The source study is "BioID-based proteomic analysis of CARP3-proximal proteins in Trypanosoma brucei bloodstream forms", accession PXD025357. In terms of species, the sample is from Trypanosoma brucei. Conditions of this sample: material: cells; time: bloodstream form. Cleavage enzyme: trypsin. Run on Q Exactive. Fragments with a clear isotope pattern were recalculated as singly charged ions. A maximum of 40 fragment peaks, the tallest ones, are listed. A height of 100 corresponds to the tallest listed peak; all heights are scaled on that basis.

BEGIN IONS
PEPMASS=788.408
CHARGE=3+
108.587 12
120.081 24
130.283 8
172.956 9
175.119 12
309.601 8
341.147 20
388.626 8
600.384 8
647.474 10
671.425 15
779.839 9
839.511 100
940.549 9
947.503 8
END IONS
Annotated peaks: 839.511 = y9+, 341.147 = PEN internal, 671.425 = y7+, 175.119 = y1+, 600.384 = y6+
Best match: (ac)-MLPENLPTDPAAMTPAAVAAALR
Reliability: low
Precursor neutral mass: 2362.202 Da